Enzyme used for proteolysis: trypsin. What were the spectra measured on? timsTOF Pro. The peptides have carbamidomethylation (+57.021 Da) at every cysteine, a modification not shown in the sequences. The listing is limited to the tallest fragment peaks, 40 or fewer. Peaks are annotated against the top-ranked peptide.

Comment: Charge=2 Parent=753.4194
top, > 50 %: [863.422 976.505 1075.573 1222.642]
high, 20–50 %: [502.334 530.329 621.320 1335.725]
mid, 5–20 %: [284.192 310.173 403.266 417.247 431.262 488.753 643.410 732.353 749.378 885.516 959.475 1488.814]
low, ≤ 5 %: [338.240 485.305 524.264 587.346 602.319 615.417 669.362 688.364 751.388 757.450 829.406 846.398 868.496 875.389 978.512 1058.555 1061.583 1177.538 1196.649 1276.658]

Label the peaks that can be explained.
{"310.17": "y2 +YK", "524.26": "y4 +DV", "621.32": "y5 +P", "749.38": "y6 +Q", "863.42": "y7 +N", "976.51": "y8 +I", "488.75": "y8 2+", "1075.57": "y9 +V", "1222.64": "y10 +F", "1335.73": "y11 +L", "284.19": "b3 +GIL", "431.26": "b4 +F", "530.33": "b5 +V", "643.41": "b6 +I", "757.45": "b7 +N", "885.52": "b8 +Q", "1196.65": "b11 +PDV", "732.35": "y6-NH3", "846.40": "y7-NH3", "959.48": "y8-NH3", "1058.56": "y9-NH3", "868.50": "b8-NH3", "403.27": "a4", "502.33": "a5", "615.42": "a6"}

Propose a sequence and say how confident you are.
GILFVINQPDVYK - near certain, 99%

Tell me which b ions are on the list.
b3, b4, b5, b6, b7, b8 and b11.

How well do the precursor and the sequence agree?
The deviation from the calculated m/z of 753.4218 is -3.1 ppm.

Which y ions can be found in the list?
y2, y4, y5, y6, y7, y8, y9, y10 and y11.